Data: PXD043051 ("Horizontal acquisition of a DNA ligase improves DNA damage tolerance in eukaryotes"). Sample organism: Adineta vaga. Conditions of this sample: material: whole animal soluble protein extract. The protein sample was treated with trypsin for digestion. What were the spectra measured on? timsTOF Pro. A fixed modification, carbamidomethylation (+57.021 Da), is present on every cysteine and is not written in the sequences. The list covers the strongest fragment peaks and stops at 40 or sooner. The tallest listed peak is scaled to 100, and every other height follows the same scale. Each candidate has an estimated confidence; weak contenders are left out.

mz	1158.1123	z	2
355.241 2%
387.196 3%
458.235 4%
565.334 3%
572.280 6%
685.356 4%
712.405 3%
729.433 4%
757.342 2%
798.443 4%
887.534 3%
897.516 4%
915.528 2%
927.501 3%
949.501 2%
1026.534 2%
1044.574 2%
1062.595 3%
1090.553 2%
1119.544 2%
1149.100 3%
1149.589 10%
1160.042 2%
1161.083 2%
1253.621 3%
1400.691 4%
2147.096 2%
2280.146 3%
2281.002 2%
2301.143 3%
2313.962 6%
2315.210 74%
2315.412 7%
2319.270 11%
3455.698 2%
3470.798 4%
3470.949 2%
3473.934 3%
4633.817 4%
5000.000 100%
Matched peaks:
- y3 +PDR, 387.20
- y4 +A, 458.24
- y5 +N, 572.28
- y6 +L, 685.36
- y7 +I, 798.44
- y8 +E, 927.50
- y9 +Y, 1090.55
- y10 +Y, 1253.62
- y11 +F, 1400.69
- b4, 355.24
- b7 +LNF, 729.43
- b9 +SV, 915.53
- b10 +F, 1062.60
- b6-NH3, 565.33
- b7-NH3, 712.41
- b9-H2O, 897.52
- b10-H2O, 1044.57
- a9, 887.53
- parent-H2O++, 1149.10
- parent-NH3++, 1149.59
- parent, 2315.21
Sequence: LGLALNFSVFYYEILNAPDR
Confidence in the match: 0.99
PTMs: none; Elemental formula: C110H163N25O30; Monoisotopic mass: 2314.1998 Da; Precursor mass error: +4.4 ppm; Residues whose order the peaks leave open: L1-A4, L5-F7, S8-V9, P18-R20